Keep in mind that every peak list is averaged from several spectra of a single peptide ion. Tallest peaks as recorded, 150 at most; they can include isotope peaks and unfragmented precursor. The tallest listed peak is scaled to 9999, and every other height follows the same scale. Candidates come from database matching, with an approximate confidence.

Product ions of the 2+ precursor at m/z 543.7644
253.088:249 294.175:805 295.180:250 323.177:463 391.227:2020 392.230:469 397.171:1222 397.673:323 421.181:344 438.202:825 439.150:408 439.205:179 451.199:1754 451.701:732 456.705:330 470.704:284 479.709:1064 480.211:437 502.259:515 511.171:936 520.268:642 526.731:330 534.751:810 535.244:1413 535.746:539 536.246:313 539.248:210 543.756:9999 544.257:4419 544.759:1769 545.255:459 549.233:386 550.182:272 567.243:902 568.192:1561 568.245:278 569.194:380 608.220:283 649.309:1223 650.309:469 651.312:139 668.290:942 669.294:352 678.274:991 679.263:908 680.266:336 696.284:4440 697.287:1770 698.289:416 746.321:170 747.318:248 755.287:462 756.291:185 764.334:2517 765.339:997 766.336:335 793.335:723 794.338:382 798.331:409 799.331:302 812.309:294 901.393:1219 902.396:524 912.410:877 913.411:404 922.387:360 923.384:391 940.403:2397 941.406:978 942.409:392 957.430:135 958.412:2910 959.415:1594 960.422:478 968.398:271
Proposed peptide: KGHDEEPFK (0.99)
Mods: none
Elemental formula: C48H71N13O16
Monoisotopic mass: 1085.5142 Da
Explained intensity: 92%
Cleavages seen: 8 of 8
Fragment ions: 253.088 internal-HD | 294.175 y2 | 295.180 y2 M+1 | 323.177 b3 | 391.227 y3 | 392.230 y3 M+1 | 397.171 b7++ | 397.673 b7++ M+1 | 438.202 b4 | 439.150 internal-GHDE | 439.205 b4 M+1 | 451.199 y7++ | 451.701 y7++ M+1 | 470.704 b8++ | 479.709 y8++ | 480.211 y8++ M+1 | 502.259 y4-H2O | 511.171 internal-HDEE | 520.268 y4 | 534.751 precursor-H2O++ | 535.244 precursor-NH3++ | 535.746 precursor-NH3++ M+1 | 536.246 precursor-NH3++ M+2 | 539.248 a5 | 543.756 precursor++ | 544.257 precursor++ M+1 | 544.759 precursor++ M+2 | 545.255 precursor++ M+3 | 549.233 b5-H2O | 567.243 b5 | 568.245 b5 M+1 | 649.309 y5 | 650.309 y5 M+1 | 651.312 y5 M+2 | 668.290 a6 | 669.294 a6 M+1 | 678.274 b6-H2O | 679.263 b6-NH3 | 680.266 b6-NH3 M+1 | 696.284 b6 | 697.287 b6 M+1 | 698.289 b6 M+2 | 746.321 y6-H2O | 764.334 y6 | 765.339 a7 | 766.336 a7 M+1 | 793.335 b7 | 794.338 b7 M+1 | 901.393 y7 | 902.396 y7 M+1 | 912.410 a8 | 913.411 a8 M+1 | 922.387 b8-H2O | 923.384 b8-H2O M+1 | 940.403 b8 | 941.406 b8 M+1 | 942.409 b8 M+2 | 958.412 y8 | 959.415 y8 M+1 | 960.422 y8 M+2

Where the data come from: Sample species: Zea mays. Fragmentation used: CID.